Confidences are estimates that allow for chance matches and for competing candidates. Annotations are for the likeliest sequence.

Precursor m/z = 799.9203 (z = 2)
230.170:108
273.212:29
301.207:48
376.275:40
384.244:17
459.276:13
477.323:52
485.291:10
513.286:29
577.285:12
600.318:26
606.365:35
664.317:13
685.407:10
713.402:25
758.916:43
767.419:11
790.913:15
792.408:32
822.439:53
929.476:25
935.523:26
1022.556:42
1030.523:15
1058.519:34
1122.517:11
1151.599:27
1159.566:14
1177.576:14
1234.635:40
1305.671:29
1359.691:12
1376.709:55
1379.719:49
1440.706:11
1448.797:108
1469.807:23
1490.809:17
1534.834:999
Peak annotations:
376.275	y1
477.323	y2
606.365	y3
822.439	y5
935.523	y6
1022.556	y7
1151.599	y8
301.207	b1
577.285	b3
664.317	b4
1122.517	b8
1234.635	y9-CH4SO
384.244	b2-CH4SO
513.286	b3-CH4SO
600.318	b4-CH4SO
713.402	b5-CH4SO
929.476	b7-CH4SO
1058.519	b8-CH4SO
1159.566	b9-CH4SO
273.212	a1
790.913	precursor-H2O^2
230.170	cleaved tag
Assignment: (+229.16)-AM(+15.99)ESLSEETK(+229.16)
Est. probability: 99%
Modifications: a TMT 6/10/11-plex tag on the N-terminus, oxidation on M2 and a TMT 6/10/11-plex tag on K10
Theoretical neutral mass: 1597.8275 Da
Share of listed intensity explained: 33%
Precursor neutral mass: 1597.826 Da

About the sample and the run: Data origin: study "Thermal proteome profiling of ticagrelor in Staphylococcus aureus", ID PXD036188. Species of origin: Staphylococcus aureus. Two-dimensional thermal proteome profiling (temperature and ticagrelor concentration) was used to find proteins whose stability or abundance changes when Staphylococcus aureus lysate or live cells are exposed to the antiplatelet drug ticagrelor. This was part of a study of drug combinations in Gram-positive bacteria, where ticagrelor synergised with cationic antibiotics. Recorded for this sample: tmt mix: ticagrelor doses and temperatures (2D thermal proteome profiling). Digestion protease: trypsin. The spectra were recorded on Q Exactive.